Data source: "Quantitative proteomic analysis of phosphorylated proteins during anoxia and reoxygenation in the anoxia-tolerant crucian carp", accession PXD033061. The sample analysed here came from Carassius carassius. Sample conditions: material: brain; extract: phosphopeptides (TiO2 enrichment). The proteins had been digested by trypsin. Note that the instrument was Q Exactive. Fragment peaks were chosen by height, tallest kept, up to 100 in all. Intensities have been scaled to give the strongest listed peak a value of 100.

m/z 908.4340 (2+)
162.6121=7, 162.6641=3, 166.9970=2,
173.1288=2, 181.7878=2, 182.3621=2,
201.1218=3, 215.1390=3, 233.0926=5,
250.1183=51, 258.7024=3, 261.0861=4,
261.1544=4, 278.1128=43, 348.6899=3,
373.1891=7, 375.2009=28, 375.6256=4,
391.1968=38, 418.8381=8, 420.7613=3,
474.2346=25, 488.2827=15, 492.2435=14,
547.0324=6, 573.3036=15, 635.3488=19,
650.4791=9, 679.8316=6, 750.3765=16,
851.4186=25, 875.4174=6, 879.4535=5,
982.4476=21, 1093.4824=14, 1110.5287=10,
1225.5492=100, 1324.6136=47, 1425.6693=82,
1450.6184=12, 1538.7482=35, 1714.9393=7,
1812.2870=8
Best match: NYLTVDQMTDFINNK
Reliability: secure
Mods: none
Explained intensity: 84%
Residues the ladder does not order: N1-Y2, Q7-M8, N14-K15
Labelled peaks: 261.15 (y2+), 375.20 (y3+), 488.28 (y4+), 635.35 (y5+), 750.38 (y6+), 851.42 (y7+), 1110.53 (y9+), 1225.55 (y10+), 1324.61 (y11+), 1425.67 (y12+), 1538.75 (y13+), 278.11 (b2+), 391.20 (b3+), 492.24 (b4+), 1093.48 (y9-NH3+), 261.09 (b2-NH3+), 373.19 (b3-H2O+), 474.23 (b4-H2O+), 573.30 (b5-H2O+), 250.12 (a2+), 173.13 (int(TV-CO)), 201.12 (int(TV)), 215.14 (int(LT)), 233.09 (int(MT))